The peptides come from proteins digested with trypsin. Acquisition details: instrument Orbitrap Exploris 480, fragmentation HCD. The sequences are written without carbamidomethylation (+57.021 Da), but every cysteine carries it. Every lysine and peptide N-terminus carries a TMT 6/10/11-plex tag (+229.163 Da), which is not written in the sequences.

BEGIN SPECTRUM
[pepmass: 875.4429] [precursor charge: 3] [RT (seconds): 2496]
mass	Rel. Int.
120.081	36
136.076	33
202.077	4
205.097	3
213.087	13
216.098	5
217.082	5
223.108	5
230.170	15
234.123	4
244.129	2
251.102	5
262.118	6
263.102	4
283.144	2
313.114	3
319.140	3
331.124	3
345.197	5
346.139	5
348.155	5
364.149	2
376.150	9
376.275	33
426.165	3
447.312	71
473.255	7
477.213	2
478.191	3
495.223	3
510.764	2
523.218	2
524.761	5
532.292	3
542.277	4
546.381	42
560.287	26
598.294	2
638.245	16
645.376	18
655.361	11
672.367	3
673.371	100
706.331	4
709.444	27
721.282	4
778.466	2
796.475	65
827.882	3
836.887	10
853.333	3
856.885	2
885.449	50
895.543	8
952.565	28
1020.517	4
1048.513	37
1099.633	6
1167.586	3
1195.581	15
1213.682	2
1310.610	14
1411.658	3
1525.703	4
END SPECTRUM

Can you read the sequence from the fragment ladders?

Precursor (3+) at m/z 875.4429: neutral mass 2623.307 Da.

With water plus a proton (19.018) as the starting point, the y ladder from the C-terminus reads:
y1 376.275: +357.257 = K(+229.16)
y2 447.312: +71.037 = A
y3 546.381: +99.069 = V
y4 709.444: +163.063 = Y
y5 796.475: +87.031 = S
y6 895.543: +99.068 = V
y7 952.565: +57.022 = G
y8 1099.633: +147.068 = F
y9 1213.682: +114.049 = N
Final y -> MH+: 1410.63 = unidentified residues

Reading the b ions from the N-terminus, with a proton (1.007) as the start:
b1 345.197: +344.190 = D with the terminal +229.16
b2 473.255: +128.058 = Q
b3 560.287: +87.032 = S
b4 673.371: +113.084 = L/I
b6 885.449: +212.078 = maybe D + P; order not shown
b7 1048.513: +163.064 = Y
b8 1195.581: +147.068 = F
b9 1310.610: +115.029 = D
b10 1411.658: +101.048 = T
b11 1525.703: +114.045 = N

Partial sequence: DQSL<gap 212.078>YFDTNFGVSYVAK. Leu and Ile weigh the same, so both are written L.

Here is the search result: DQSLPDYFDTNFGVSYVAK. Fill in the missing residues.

PD accounts for the 212.078 gap (calc. 212.080).
The peptide's calculated mass is 2623.321 Da.

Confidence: high, 90%
What each peak is: b4 673.371; y2 447.312; y5 796.475; b6 885.449; y3 546.381; b7 1048.513; Imm-F 120.081; y1 376.275; Imm-Y 136.076; y7 952.565; y4 709.444; b3 560.287; a4 645.376; PDYFD internal 638.245; whole tag 230.170; b8 1195.581; b9 1310.610; PD internal 213.087; b4-H2O 655.361; PDY internal 376.150; y6 895.543; b2 473.255; y8 1099.633; NF internal 262.118; QS internal 216.098; FDT-H2O internal 346.139; b1 345.197; SY-CO internal 223.108; SY internal 251.102; DT internal 217.082; b3-H2O 542.277; FD internal 263.102; b11 1525.703; a7 1020.517; NF-CO internal 234.123; a3 532.292; b10 1411.658; FDTN internal 478.191; DTN-H2O internal 313.114; NFG internal 319.140; DYF internal 426.165; a8 1167.586; FG internal 205.097; DTN internal 331.124; y5-H2O 778.466; GVS internal 244.129; FDT internal 364.149; PDYF internal 523.218; y9 1213.682